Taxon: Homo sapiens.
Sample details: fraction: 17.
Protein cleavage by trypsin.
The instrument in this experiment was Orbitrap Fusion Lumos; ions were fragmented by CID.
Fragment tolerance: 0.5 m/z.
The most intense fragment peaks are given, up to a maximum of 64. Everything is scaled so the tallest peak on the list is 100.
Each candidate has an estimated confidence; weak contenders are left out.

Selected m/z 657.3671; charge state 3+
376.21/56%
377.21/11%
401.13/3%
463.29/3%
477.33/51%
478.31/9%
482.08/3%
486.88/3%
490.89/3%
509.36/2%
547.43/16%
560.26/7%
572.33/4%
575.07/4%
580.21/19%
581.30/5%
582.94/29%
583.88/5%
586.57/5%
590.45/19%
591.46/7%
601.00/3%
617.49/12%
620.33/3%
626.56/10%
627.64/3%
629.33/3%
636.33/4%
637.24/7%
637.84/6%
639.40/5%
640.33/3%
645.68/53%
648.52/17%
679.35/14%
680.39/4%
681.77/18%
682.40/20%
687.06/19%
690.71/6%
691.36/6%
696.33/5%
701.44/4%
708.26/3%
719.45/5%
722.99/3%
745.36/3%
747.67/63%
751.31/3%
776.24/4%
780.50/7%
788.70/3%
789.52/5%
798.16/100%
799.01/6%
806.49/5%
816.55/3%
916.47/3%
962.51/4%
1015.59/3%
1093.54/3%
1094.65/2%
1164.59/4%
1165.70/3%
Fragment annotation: 376.21 is y1+, 477.33 is y2+, 590.45 is y3+, 719.45 is y4+, 806.49 is y5+, 509.36 is b3+, 580.21 is b4+, 679.35 is b5+, 780.50 is b6+, 1093.54 is b9+, 547.43 is b9++, 1164.59 is b10+, 582.94 is b10++, 626.56 is b11++, 747.67 is b13++, 798.16 is b14++, 701.44 is y4-H2O+, 687.06 is y11-H2O++, 962.51 is b8-H2O+, 617.49 is b11-H2O++, 681.77 is b12-H2O++, 377.21 is y1+ isotope, 478.31 is y2+ isotope, 581.30 is b4+ isotope, 591.46 is y3+ isotope, 680.39 is b5+ isotope, 1094.65 is b9+ isotope, 1165.70 is b10+ isotope
Rank 1: (tmt)-AGC(triox)AVTSLLASELTK(tmt)
Estimated confidence: probable
Protein match: Protein diaphanous homolog 1 (DIAPH1, O60610)
Location: 1225-1239
Residues whose order the peaks leave open: A1-C3, S7-L9